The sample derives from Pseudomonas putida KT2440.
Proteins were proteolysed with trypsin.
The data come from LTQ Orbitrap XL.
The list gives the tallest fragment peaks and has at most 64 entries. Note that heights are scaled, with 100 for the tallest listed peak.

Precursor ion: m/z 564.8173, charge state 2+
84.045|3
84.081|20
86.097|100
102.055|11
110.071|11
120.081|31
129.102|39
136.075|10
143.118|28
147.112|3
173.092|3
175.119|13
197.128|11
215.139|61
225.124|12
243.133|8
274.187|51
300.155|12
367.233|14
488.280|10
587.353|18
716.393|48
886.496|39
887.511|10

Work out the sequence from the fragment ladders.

The uncharged mass of the precursor at m/z 564.8173 (2+) is 1127.620 Da.

The y series is read from the C-terminus and starts from water plus a proton (19.018):
y1 175.119: +156.101 = R
y2 274.187: +99.068 = V
y4 488.280: +214.093 = a gap that may be D + V (this step gives no order)
y5 587.353: +99.073 = V
y6 716.393: +129.040 = E
y8 886.496: +170.103 = a gap that may be A + V, or G + L/I (this step gives no order)
Gap between the last y ion and the whole peptide (MH+): 242.13 = a gap that may be E + L/I, or K + N (this step gives no order)

b-ion ladder, read starting at the N-terminus, from a single proton (1.007):
b2 243.133: +242.126 = a gap that may be E + L/I, or K + N (this step gives no order)
b3 300.155: +57.022 = G

Between the cleavages of b 300.155 and y 716.393, by the precursor mass: 113.09 = L/I

These singly charged ions give only part of the sequence: [242.126]GLEV[214.093]VR. Mass does not tell L from I, so L stands for either.

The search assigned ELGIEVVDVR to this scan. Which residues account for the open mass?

EL weighs 242.127, for the gap of 242.126.
VD weighs 214.095, for the gap of 214.093.
Calculated mass 1127.619 Da; observed 1127.620 Da.

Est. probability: 99%
Identified fragments: 84.045: imm E-H2O; 86.097: imm L/I; 102.055: a1; 175.119: y1; 215.139: a2; 225.124: b2-H2O; 243.133: b2; 274.187: y2; 300.155: b3; 488.280: y4; 587.353: y5; 716.393: y6; 886.496: y8